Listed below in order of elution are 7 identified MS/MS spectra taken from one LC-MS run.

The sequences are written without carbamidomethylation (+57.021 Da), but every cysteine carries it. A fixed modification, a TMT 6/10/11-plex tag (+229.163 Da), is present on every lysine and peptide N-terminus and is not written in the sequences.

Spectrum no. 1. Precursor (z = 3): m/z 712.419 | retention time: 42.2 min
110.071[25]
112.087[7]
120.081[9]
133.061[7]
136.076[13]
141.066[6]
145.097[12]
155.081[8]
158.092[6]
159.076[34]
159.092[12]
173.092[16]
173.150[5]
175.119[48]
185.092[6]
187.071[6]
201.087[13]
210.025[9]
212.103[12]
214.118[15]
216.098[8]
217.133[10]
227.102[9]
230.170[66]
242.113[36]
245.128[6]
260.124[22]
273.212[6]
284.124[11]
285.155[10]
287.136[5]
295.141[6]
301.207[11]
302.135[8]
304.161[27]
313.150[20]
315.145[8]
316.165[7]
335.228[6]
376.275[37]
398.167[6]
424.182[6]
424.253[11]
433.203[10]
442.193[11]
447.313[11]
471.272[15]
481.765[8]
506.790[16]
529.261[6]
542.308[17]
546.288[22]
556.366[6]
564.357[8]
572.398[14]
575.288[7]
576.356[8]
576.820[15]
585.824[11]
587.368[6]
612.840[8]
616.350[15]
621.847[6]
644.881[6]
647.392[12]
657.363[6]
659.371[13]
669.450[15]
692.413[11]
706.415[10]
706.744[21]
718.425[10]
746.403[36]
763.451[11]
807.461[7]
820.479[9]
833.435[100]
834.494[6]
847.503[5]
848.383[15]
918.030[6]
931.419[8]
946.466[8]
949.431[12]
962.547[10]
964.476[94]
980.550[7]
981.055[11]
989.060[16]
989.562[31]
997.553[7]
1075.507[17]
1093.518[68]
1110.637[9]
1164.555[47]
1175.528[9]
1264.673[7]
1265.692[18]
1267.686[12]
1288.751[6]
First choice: AISISKDDEWKR
ID confidence: fairly high
Assigned peaks: intact tag at 230.170 | y1 at 175.119 | precursor-NH3(3+) at 706.744 | imm W at 159.092 | y4(2+) at 424.253 | b1 at 301.207 | b11(2+) at 981.055 | precursor-H2O(3+) at 706.415 | y5(2+) at 481.765 | imm R-NH3 at 112.087 | b8 at 1288.751 | y1-NH3 at 158.092 | a1 at 273.212 | y11(2+) at 918.030 | b7(2+) at 587.368 | b8(2+) at 644.881 | y4 at 847.503
Probable second peptide in the scan: ETDGSETPEPFAAEAK (3+, m/z 713.03): y1 at 376.275 | y2 at 447.313 | b3 at 575.288 | y3 at 576.356 | y4 at 647.392 | y5 at 718.425 | b6 at 848.383 | b7 at 949.431 | y7 at 962.547 | b9 at 1175.528

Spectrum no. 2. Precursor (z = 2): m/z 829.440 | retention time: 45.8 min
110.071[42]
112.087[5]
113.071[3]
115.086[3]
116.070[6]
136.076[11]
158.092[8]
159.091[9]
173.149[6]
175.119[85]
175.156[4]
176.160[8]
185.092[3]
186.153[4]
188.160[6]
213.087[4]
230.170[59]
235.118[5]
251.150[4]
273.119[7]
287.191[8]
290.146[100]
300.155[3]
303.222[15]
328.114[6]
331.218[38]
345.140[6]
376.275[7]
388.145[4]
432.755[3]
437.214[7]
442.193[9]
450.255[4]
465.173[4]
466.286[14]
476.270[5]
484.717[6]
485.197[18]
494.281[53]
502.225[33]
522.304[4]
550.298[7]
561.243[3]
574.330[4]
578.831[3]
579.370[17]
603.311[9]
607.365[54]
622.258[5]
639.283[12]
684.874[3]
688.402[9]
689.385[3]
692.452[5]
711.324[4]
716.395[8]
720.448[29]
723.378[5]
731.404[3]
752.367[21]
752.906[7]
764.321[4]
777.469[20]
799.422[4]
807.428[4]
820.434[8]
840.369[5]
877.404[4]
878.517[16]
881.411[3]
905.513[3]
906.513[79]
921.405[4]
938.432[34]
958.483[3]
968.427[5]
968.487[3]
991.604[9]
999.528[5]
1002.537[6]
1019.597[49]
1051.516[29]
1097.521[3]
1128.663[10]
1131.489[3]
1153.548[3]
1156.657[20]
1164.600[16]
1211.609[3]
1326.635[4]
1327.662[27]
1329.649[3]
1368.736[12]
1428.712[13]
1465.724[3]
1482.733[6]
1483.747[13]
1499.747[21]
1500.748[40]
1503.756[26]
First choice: TYIIGELHPDDR
ID confidence: high
Assigned peaks: y2 at 290.146 | y1 at 175.119 | b6 at 906.513 | intact tag at 230.170 | b3 at 607.365 | b2 at 494.281 | b7 at 1019.597 | imm H at 110.071 | b1 at 331.218 | y8 at 938.432 | y4 at 502.225 | y9 at 1051.516 | b4 at 720.448 | y11 at 1327.662 | y6 at 752.367 | b5 at 777.469 | b8 at 1156.657 | y4-NH3 at 485.197 | a3 at 579.370 | y10 at 1164.600 | a6 at 878.517 | a1 at 303.222 | a2 at 466.286 | y5 at 639.283 | b10 at 1368.736 | imm Y at 136.076 | a8 at 1128.663 | a7 at 991.604 | precursor-H2O(2+) at 820.434 | y1-NH3 at 158.092 | GELH internal at 437.214 | y2-NH3 at 273.119 | PDD internal at 328.114 | imm R-NH3 at 112.087 | HP internal at 235.118 | y5-NH3 at 622.258 | b2-H2O at 476.270 | a4 at 692.452 | y3-NH3 at 388.145 | PD internal at 213.087 | LH internal at 251.150 | y8-NH3 at 921.405 | HPDD internal at 465.173 | b8(2+) at 578.831 | IGE internal at 300.155 | y7 at 881.411 | PD-CO internal at 185.092 | b10(2+) at 684.874

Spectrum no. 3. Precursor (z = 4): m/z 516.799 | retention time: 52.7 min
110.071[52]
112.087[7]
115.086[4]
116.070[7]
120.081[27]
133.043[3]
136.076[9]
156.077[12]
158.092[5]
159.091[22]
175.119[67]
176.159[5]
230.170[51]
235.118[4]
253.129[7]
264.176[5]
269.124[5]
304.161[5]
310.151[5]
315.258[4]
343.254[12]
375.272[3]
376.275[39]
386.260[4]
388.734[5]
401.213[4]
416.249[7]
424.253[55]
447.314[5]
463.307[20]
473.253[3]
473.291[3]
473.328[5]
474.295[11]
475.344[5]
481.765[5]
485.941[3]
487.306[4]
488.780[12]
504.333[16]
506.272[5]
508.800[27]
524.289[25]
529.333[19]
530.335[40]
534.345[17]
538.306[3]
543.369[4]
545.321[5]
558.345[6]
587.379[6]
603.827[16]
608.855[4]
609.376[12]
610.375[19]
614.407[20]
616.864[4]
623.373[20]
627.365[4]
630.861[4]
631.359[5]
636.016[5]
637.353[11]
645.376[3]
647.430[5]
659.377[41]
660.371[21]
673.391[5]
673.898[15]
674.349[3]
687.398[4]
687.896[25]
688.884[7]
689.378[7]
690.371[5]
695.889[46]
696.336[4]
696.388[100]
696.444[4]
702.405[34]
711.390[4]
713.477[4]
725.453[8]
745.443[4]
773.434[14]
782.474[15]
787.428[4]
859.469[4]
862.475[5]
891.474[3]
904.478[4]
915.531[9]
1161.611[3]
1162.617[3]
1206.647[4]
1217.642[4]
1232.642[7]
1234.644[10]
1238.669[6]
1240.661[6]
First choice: MEKEILDHFSK
ID confidence: high
Assigned peaks: imm H at 110.071 | intact tag at 230.170 | b7(2+) at 659.377 | y1 at 376.275 | imm F at 120.081 | y2 at 463.307 | y3 at 610.375 | b4(2+) at 488.780 | b5(2+) at 545.321 | KEIL internal at 713.477

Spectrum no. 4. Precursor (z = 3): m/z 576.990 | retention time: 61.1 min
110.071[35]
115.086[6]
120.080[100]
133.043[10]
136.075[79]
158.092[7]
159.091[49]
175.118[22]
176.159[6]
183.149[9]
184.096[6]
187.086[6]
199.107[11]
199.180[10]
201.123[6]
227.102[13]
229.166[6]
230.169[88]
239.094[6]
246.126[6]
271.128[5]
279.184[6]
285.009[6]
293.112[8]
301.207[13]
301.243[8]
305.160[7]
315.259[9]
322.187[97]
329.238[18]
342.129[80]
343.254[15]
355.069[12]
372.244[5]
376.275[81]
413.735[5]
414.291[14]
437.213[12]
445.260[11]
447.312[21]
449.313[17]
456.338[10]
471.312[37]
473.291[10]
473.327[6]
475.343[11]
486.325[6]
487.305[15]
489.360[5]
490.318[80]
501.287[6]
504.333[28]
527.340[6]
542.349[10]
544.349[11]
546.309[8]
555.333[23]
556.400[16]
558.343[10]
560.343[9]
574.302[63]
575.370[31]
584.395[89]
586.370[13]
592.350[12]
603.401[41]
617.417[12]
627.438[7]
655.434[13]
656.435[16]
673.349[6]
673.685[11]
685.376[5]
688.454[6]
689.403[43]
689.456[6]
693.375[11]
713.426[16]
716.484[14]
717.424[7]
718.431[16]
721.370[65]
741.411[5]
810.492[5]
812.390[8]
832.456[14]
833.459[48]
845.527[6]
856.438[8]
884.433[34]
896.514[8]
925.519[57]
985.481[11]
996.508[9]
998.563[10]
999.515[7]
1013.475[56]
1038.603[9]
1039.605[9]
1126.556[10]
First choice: SQEFYELLNK
ID confidence: high
Assigned peaks: imm F at 120.080 | intact tag at 230.169 | y1 at 376.275 | y2 at 490.318 | imm Y at 136.075 | b4 at 721.370 | b3 at 574.302 | b6 at 1013.475 | y3 at 603.401 | b5 at 884.433 | y4 at 716.484 | y3-NH3 at 586.370 | a4 at 693.375 | b2 at 445.260 | a6 at 985.481 | y2-NH3 at 473.291 | b7 at 1126.556 | a3 at 546.309 | a5 at 856.438 | y5 at 845.527
Probable second peptide in the scan: IIFDDFR (2+, m/z 577.82): y1 at 175.118 | y2 at 322.187 | y3 at 437.213 | b2 at 456.338 | b4 at 718.431 | y6 at 812.390 | b5 at 833.459

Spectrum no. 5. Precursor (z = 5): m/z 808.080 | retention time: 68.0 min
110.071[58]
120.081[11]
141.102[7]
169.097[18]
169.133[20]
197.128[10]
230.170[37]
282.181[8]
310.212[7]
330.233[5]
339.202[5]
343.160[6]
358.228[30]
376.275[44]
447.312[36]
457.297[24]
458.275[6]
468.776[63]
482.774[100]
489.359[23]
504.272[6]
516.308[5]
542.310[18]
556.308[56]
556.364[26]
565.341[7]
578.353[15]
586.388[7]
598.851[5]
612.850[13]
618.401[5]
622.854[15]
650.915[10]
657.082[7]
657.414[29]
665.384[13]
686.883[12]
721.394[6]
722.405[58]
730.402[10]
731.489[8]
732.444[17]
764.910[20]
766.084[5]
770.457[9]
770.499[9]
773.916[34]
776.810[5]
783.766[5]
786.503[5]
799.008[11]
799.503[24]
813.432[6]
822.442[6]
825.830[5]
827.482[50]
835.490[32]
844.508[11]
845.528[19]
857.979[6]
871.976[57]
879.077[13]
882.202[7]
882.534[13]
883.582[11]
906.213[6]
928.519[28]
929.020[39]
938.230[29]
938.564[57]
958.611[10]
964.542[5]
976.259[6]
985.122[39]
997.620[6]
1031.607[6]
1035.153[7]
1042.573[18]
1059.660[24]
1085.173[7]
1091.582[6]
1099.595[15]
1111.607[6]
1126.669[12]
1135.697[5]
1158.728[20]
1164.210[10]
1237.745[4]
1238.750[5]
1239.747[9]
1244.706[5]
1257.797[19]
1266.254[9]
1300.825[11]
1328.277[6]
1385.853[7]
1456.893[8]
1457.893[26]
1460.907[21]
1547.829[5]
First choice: VVLNDGHFIPALGFGTTVPDKVPKDELIK
ID confidence: high
Assigned peaks: b7(2+) at 482.774 | imm H at 110.071 | y20(3+) 13C at 938.564 | b8(2+) at 556.308 | b6 at 827.482 | y1 at 376.275 | y11(2+) at 985.122 | intact tag at 230.170 | y20(3+) at 938.230 | y2 at 489.359 | y9(2+) at 879.077 | b9(2+) at 612.850 | y18(3+) 13C at 882.534 | imm F at 120.081 | y7 at 1300.825 | y17(3+) at 844.508 | y7(2+) at 650.915 | y15(2+) at 1164.210 | b5 at 770.457 | y17(2+) at 1266.254 | IPA internal at 282.181 | y4 at 731.489 | y9(3+) at 586.388 | y13(2+) at 1085.173 | y11(3+) at 657.082 | y18(3+) at 882.202 | LND internal at 343.160 | b8 at 1111.607 | PALG internal at 339.202 | y14(2+) at 1135.697 | b7 at 964.542 | y16(2+) at 1237.745
Probable second peptide in the scan: QVVTLLNELK (2+, m/z 808.01): b2 at 457.297 | b3 at 556.364 | y3 at 618.401 | b4 at 657.414 | y4 at 732.444 | b5 at 770.499 | y5 at 845.528 | b6 at 883.582 | y6 at 958.611 | b7 at 997.620 | y7 at 1059.660 | b8 at 1126.669 | y8 at 1158.728 | b9 at 1239.747 | y9 at 1257.797

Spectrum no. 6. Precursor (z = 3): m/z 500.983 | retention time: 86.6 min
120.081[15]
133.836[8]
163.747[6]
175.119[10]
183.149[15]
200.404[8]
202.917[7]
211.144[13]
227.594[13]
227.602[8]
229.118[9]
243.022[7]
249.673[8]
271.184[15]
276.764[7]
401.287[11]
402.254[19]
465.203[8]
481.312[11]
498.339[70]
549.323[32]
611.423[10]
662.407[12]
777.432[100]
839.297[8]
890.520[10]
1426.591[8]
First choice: TAFLDLLPLIR
ID confidence: high
Assigned peaks: b5 at 777.432 | y4 at 498.339 | b3 at 549.323 | b2 at 402.254 | LP-CO internal at 183.149 | imm F at 120.081 | LP internal at 211.144 | b4 at 662.407 | y4-NH3 at 481.312 | y3 at 401.287 | b6 at 890.520 | y5 at 611.423 | y1 at 175.119 | LD internal at 229.118 | y4(2+) at 249.673

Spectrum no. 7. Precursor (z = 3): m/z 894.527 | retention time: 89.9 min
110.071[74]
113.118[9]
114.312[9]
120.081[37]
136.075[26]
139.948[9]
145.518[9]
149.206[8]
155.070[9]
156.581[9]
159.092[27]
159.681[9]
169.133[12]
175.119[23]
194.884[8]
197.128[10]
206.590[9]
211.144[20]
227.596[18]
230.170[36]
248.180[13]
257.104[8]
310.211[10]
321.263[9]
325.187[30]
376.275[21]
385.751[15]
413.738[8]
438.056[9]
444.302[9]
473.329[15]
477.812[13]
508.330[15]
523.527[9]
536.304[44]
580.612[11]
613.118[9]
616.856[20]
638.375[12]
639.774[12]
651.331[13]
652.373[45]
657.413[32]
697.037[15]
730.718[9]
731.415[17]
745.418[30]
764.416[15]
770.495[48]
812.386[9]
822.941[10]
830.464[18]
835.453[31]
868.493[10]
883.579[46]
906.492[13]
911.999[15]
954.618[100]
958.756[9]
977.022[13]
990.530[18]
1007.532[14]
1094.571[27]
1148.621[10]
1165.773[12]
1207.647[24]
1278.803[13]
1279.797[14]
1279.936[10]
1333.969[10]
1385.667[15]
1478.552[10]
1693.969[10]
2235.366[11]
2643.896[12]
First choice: TLVNLLAPLNPVLSTAALDCK
ID confidence: high
Assigned peaks: b7 at 954.618 | b5 at 770.495 | b6 at 883.579 | y2 at 536.304 | intact tag at 230.170 | b4 at 657.413 | y5 at 835.453 | PLN internal at 325.187 | y8 at 1094.571 | y9 at 1207.647 | y1 at 376.275 | y4 at 764.416 | y7 at 1007.532 | b10 13C at 1279.797 | b10 at 1278.803 | y3 at 651.331 | y6 at 906.492 | PVL internal at 310.211 | b2 at 444.302

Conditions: Sample: Mus musculus. Recorded for this sample: strain: C57BL/6N; sex: male and female mixed in TMT set. The enzyme used for digestion was trypsin. Acquired on Orbitrap Exploris 240 with HCD.